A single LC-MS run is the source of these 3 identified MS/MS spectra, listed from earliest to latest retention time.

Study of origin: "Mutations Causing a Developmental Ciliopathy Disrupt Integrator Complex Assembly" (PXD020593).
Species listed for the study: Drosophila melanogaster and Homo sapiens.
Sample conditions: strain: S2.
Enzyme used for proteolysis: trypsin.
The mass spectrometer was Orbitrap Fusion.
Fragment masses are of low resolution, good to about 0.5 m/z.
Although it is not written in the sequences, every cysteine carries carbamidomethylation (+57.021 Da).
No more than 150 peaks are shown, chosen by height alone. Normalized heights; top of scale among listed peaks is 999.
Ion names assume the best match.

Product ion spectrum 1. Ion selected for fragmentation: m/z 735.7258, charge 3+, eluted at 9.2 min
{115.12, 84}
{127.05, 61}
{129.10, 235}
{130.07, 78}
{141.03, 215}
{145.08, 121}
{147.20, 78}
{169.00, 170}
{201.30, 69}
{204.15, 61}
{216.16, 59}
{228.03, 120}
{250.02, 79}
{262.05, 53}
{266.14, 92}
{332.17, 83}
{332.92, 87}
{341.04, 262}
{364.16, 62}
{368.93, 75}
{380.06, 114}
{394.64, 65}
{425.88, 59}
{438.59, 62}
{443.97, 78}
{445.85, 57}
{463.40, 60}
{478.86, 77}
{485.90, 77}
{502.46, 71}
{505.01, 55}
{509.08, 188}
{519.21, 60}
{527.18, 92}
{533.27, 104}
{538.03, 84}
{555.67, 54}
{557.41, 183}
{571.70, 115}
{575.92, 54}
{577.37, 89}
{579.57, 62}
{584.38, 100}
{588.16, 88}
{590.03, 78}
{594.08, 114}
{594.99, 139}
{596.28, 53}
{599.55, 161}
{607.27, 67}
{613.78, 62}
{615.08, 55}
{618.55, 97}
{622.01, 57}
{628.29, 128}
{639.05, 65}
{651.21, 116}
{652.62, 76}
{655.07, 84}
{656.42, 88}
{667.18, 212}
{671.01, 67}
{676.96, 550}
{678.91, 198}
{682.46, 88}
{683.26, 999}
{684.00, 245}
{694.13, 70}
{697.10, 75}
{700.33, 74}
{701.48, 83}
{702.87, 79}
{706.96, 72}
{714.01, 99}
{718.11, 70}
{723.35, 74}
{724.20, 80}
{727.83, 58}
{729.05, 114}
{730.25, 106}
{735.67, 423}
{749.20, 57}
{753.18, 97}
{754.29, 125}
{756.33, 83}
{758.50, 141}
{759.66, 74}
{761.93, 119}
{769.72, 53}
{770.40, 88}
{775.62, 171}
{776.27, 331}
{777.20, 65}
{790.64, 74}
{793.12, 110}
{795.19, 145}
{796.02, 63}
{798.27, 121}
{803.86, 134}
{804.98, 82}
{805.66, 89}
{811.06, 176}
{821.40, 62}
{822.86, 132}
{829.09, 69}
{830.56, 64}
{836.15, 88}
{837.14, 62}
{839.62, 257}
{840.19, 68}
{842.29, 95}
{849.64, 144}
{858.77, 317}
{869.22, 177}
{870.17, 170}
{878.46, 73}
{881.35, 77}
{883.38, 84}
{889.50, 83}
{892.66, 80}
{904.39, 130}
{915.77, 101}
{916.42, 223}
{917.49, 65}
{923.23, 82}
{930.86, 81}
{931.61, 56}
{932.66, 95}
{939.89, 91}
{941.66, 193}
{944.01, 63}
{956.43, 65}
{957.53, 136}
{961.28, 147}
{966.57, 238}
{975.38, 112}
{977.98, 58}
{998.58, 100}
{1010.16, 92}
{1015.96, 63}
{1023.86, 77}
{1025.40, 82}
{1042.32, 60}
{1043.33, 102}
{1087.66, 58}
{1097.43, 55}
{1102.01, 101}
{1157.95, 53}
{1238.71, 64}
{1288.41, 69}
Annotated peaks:
147.20	y1
596.28	y5
798.27	y7
956.43	y9
678.91	y13^2+
776.27	y15^2+
889.50	y17^2+
683.26	y20^3+
527.18	b6
805.66	b17^2+
141.03	b2-H2O
Candidate: SAPATVKPPANQSSATTSPHKK - confident
Modifications: none; From protein: Centrosome-associated zinc finger protein Cp190 (Cp190, Q24478); Organism: Drosophila melanogaster; Observed mass: 2204.156 Da

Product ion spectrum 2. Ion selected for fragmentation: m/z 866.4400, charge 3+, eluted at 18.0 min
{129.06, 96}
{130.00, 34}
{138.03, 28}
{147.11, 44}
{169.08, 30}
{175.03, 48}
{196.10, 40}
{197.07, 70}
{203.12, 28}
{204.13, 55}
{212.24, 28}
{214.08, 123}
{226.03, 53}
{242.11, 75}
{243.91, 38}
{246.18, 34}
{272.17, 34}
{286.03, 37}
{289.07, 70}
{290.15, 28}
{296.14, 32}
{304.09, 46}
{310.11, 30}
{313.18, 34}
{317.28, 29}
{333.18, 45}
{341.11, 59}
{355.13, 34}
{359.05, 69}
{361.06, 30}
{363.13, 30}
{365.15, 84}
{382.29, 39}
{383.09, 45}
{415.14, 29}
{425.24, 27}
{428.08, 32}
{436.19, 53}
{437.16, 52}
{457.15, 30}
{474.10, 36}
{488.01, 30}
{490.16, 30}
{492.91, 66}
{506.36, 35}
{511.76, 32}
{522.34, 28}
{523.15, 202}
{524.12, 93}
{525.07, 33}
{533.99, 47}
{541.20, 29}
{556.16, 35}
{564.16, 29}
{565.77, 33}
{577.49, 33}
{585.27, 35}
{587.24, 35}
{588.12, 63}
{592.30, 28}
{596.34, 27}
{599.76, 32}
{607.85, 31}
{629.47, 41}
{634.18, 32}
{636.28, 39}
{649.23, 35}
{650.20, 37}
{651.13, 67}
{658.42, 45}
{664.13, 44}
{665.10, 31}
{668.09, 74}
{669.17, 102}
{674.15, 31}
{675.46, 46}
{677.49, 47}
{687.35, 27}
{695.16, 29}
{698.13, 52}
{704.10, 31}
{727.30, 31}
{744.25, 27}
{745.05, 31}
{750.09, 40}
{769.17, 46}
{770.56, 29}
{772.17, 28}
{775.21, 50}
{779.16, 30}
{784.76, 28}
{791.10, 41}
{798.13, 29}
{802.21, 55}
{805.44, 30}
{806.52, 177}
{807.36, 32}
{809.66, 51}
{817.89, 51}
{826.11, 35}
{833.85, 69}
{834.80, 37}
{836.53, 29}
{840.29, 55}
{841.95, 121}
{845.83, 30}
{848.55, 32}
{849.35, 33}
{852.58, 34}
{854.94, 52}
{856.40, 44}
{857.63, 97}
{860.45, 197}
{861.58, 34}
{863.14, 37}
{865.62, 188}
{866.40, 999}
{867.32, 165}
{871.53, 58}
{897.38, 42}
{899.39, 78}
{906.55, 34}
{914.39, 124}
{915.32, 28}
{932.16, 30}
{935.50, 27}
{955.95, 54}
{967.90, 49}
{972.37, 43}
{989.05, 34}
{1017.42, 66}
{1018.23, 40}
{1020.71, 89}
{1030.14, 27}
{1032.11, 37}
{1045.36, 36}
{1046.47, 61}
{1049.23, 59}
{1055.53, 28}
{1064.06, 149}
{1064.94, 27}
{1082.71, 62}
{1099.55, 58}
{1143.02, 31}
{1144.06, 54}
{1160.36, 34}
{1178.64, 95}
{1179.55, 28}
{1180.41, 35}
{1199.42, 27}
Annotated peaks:
147.11	y1
246.18	y2
359.05	y3
587.24	y5
914.39	y8
806.52	y14^2+
841.95	y15^2+
899.39	y16^2+
955.95	y17^2+
1020.71	y18^2+
1064.06	y19^2+
1099.55	y20^2+
1143.02	y21^2+
1178.64	y22^2+
242.11	b2
313.18	b3
687.35	b7
129.06	y1-H2O
214.08	a2
860.45	prec-H2O^3+
Candidate: QIASASEIDAPQDTQKPTENNIVK - confident
Modifications: none; From protein: RE33981p (anon-EST:Posey268, Q9W5T4); Organism: Drosophila melanogaster; Observed mass: 2596.298 Da

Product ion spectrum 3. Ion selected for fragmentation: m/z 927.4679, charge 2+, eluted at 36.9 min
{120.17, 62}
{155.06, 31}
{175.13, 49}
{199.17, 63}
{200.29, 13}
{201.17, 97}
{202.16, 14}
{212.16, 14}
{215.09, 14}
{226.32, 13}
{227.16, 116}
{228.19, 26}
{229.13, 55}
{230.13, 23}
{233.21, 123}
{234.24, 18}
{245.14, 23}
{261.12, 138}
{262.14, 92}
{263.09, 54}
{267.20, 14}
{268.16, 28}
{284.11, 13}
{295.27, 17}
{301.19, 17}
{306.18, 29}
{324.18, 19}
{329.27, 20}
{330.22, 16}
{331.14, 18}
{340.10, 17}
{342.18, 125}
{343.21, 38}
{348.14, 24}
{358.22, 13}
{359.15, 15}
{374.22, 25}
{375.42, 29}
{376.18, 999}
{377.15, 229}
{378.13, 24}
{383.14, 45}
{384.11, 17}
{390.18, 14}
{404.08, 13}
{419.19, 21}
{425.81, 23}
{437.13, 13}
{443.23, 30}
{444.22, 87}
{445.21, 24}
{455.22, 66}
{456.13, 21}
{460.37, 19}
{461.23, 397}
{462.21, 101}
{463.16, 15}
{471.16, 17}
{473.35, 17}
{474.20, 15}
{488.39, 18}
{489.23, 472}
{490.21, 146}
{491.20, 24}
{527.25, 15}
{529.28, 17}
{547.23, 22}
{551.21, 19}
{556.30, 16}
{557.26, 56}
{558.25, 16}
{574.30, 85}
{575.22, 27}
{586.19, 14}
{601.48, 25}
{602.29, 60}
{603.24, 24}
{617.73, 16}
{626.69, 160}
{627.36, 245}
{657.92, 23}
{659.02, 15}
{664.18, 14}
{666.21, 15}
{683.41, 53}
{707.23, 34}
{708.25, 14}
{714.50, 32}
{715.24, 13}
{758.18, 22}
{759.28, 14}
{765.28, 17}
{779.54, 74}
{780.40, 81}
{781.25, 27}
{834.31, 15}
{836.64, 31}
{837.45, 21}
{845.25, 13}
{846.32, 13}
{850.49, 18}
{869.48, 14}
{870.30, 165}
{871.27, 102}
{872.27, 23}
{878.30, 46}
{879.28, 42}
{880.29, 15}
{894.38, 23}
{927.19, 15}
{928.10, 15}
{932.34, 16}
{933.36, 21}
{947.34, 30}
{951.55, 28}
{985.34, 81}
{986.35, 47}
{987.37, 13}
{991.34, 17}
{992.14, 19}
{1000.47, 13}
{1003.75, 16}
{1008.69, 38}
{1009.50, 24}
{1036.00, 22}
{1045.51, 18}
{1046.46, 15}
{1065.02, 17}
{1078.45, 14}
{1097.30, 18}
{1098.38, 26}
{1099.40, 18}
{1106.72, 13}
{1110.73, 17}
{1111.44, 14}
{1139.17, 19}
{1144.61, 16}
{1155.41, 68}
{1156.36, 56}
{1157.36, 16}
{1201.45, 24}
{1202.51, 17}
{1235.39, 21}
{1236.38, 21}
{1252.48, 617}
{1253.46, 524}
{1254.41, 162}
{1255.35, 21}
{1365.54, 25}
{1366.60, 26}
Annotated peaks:
175.13	y1
306.18	y2
419.19	y3
547.23	y4
707.23	y5
870.30	y6
985.34	y7
1098.38	y8
1155.41	y9
1252.48	y10
626.69	y10^2+
1365.54	y11
261.12	b2
376.18	b3
489.23	b4
602.29	b5
1235.39	y10-NH3
233.21	a2
348.14	a3
461.23	a4
574.30	a5
377.15	b3 isotope
490.21	b4 isotope
603.24	b5 isotope
708.25	y5 isotope
871.27	y6 isotope
986.35	y7 isotope
1099.40	y8 isotope
1156.36	y9 isotope
1253.46	y10 isotope
1366.60	y11 isotope
Candidate: LFDIIPGLDYCQIMR - confident
Modifications: only the fixed ones; From protein: RE70333p (cg1316, Q9VZE4); Organism: Drosophila melanogaster; Observed mass: 1852.921 Da